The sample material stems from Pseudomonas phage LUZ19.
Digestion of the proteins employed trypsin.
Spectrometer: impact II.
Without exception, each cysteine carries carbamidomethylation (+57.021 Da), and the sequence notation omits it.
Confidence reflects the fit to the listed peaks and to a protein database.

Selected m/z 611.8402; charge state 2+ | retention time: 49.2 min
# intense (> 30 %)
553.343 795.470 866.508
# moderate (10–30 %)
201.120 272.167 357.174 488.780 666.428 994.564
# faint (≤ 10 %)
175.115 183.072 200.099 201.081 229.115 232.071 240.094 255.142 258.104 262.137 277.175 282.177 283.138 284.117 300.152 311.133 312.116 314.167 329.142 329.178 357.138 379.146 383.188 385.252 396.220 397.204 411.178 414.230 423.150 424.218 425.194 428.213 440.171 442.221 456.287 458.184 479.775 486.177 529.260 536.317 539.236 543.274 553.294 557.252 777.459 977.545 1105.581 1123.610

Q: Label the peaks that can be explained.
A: y1 (175.12) | a2 (201.12) | b2 (229.12) | y2-NH3 (255.14) | y2 (272.17) | y5²⁺ (277.18) | int IPA (282.18) | int EQA-H2O (311.13) | int AEI (314.17) | int EQA (329.14) | a3 (329.18) | b3 (357.17) | y3 (385.25) | b4-NH3 (411.18) | b4 (428.21) | y4 (456.29) | int EQAE (458.18) | y9-H2O²⁺ (488.78) | a5 (529.26) | y5-NH3 (536.32) | b5-H2O (539.24) | y10-H2O²⁺ (553.29) | y5 (553.34) | b5 (557.25) | y6 (666.43) | y7-H2O (777.46) | y7 (795.47) | y8 (866.51) | y9-NH3 (977.55) | y9 (994.56) | y10-H2O (1105.58) | y10 (1123.61)

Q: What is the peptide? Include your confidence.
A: VEQAEIPAIPR (prob. 99%)